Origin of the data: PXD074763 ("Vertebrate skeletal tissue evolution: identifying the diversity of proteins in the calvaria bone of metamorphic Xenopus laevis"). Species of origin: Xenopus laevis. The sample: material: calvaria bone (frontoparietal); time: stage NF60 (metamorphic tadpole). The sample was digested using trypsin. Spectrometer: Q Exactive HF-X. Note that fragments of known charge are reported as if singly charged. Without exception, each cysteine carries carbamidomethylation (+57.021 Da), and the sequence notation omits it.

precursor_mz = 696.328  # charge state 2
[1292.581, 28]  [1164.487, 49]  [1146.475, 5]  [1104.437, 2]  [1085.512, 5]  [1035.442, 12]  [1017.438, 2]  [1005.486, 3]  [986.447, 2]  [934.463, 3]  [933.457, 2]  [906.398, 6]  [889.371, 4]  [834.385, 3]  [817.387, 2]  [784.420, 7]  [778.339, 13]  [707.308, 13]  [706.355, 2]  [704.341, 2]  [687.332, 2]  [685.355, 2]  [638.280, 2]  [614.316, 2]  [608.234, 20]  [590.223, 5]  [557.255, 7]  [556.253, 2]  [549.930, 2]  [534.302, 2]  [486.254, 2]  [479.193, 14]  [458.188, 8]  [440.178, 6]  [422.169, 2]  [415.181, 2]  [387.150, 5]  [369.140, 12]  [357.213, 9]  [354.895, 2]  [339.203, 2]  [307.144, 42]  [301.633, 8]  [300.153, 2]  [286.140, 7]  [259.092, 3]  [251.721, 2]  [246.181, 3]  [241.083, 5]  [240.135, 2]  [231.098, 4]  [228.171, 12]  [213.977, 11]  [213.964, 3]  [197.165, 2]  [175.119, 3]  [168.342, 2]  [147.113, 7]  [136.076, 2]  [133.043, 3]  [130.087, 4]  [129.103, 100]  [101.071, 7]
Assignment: EEQAVEGDCKVK
Est. probability: 99%
Lower-ranked matches: none
PTMs: only the fixed ones
Chemical formula: C56H94N16O23S
Calculated mass: 1390.6398 Da
Share of listed intensity explained: 39%
Bond coverage: 8 of 11
Measured neutral mass: 1390.641 Da
Assigned peaks: y1-H2O = 129.10, y2-H2O = 228.17, b3-H2O = 369.14, b4 = 458.19, y1 = 147.11, Imm-Q = 101.07, b5 = 557.26, b4-H2O = 440.18, b2-H2O = 241.08, b10 = 1146.48, b3 = 387.15, y1-NH3 = 130.09, a2 = 231.10, y2 = 246.18, y8 = 934.46, b2 = 259.09, Imm-C(cam) = 133.04, y6 = 706.36, y4 = 534.30, y7-H2O = 817.39